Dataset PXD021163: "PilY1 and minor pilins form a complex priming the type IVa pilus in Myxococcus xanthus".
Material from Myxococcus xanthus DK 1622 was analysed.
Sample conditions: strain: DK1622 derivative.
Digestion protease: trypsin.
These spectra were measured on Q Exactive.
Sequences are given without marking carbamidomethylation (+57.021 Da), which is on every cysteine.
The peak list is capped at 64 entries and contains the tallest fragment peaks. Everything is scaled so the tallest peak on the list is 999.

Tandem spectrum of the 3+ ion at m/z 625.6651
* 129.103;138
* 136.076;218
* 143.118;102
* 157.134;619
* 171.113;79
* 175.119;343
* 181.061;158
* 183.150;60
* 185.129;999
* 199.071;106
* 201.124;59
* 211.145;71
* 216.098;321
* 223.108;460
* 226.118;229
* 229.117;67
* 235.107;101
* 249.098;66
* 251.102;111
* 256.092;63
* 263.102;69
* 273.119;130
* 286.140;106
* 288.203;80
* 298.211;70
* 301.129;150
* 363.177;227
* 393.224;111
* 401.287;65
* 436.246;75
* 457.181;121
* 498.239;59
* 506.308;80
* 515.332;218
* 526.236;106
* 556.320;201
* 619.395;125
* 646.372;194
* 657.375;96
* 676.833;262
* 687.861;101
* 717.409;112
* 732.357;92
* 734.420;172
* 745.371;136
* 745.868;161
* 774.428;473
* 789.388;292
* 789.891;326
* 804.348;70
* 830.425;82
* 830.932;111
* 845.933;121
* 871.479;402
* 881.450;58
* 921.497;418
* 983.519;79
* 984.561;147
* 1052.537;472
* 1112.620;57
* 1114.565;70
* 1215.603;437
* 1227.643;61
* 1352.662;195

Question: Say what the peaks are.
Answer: y1 = 175.119, y2 = 288.203, y3 = 401.287, y4 = 515.332, y5 = 646.372, y6 = 717.409, y7 = 774.428, y8 = 921.497, y9 = 1052.537, y10 = 1215.603, y11 = 1352.662, y11 2+ = 676.833, y13 2+ = 789.388, y14 2+ = 845.933, y15 2+ = 881.450, b2 = 185.129, b3 = 298.211, a2 = 157.134, int LP-CO = 183.150, int LP = 211.145, int PQ = 226.118, int HY = 301.129, int PQH = 363.177, int PQHYMF = 804.348, Imm-Y = 136.076, y13 2+ isotope = 789.891

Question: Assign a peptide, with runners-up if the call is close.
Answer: IALPQHYMFGAMNILR (prob. 99%)

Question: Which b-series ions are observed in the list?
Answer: b2 and b3.